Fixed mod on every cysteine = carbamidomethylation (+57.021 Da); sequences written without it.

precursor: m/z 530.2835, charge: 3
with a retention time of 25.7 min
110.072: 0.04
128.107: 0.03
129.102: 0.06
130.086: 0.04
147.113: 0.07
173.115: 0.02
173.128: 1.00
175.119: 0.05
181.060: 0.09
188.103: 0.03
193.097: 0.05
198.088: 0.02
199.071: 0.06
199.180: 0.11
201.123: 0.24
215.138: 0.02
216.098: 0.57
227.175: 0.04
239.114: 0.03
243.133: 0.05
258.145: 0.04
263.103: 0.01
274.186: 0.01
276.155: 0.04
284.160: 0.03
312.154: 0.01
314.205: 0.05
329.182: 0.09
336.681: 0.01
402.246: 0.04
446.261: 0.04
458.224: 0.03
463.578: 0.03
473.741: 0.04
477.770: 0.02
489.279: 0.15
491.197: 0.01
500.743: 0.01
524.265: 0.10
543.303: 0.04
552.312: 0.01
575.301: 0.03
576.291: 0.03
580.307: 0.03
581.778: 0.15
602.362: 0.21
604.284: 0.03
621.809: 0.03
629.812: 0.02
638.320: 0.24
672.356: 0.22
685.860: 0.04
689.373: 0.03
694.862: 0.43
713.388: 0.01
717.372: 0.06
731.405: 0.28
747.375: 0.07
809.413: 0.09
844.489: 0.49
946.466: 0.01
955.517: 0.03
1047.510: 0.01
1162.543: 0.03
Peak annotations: y1 (147.113); y2 (276.155); y4 (446.261); y5 (575.301); y6 (672.356); y6^2 (336.681); y7 (809.413); y8 (946.466); y8^2 (473.741); y9^2 (524.265); y10 (1162.543); y10^2 (581.778); y11^2 (638.320); y12^2 (694.862); y12^3 (463.578); b2 (201.123); b3 (314.205); y1-H2O (129.102); y1-NH3 (130.086); y2-H2O (258.145); y11-NH3^2 (629.812); y12-H2O^2 (685.860); a2 (173.128); internal IL-CO (199.180); internal LE-CO (215.138); internal IL (227.175); internal TH (239.114); internal LE (243.133); internal DTHH (491.197); H immonium (110.072)
Proposed peptide: SILLDTHHPEGLEK
Confidence: 0.99
Modifications: none; Chemical formula: C70H113N19O23; Precursor mass error: +1.9 ppm; Explained intensity: 55%; Backbone bonds with an ion: 11 of 13; Protein's organism: Psylliodes chrysocephalus; Order not shown by the fragments: S1-I2, G11-L12

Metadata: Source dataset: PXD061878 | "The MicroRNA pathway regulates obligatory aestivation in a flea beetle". Source organism: Psylliodes chrysocephalus. Whole bodies of four females pooled, urea/thiourea extraction, chloroform/methanol precipitation, trypsin digestion in RapiGest, C18 StageTip cleanup; nano-LC reversed phase on Q Exactive HF, data-dependent top-10 HCD, label-free quantification in MaxQuant. Sample conditions: material: whole body, adult females (pool of 4). Protease used: trypsin. The method of fragmentation was HCD.